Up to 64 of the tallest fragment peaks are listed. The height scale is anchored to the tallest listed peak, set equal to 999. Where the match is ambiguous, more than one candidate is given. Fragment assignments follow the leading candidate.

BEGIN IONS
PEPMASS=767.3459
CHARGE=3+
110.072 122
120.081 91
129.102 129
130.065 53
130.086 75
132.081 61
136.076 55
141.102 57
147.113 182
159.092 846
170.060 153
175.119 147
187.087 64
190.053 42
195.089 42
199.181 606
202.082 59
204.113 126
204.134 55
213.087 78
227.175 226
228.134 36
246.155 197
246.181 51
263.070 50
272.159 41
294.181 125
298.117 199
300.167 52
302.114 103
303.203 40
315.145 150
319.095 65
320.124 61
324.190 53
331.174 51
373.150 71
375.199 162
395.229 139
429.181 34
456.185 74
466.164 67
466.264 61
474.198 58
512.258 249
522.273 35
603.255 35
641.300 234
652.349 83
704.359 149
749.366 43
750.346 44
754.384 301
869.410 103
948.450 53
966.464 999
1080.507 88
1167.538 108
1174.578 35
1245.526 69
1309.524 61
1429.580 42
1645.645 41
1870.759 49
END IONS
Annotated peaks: y1 +R = 175.119; y2 +A = 246.155; y3 +E = 375.199; y4 +H = 512.258; y5 +E = 641.300; y6 +I = 754.384; y7 +D = 869.410; y8 +P = 966.464; y9 +N = 1080.507; y10 +S = 1167.538; b2 +IL = 227.175; y8-H2O = 948.450; y16-NH3 = 1870.759; a2 = 199.181; internal-NS = 202.082; internal-PD = 213.087; internal-DM[+15.9949] = 263.070; internal-WQ = 315.145; H immonium = 110.072; W immonium = 159.092
Suggested sequence: ILWQNSEDM[+15.9949]SNPDIEHEAR
How sure: 0.99
Backbone bonds with an ion: 11 of 18 | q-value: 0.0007 | Organism: Spodoptera frugiperda | Observed mass: 2299.016 Da | Order not shown by the fragments: W3-M9

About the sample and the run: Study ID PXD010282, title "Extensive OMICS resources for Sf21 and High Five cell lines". Organisms in this study: Spodoptera frugiperda and Trichoplusia ni. Sample conditions: strain: Sf21; material: cells; extract: tryptic peptides, high pH reversed-phase prefractionated; method: MaxQuant Andromeda peak list, HCD FTMS. Digestion was done with trypsin. Multiply charged fragments may be listed at their singly charged m/z, since the data were charge-deconvoluted.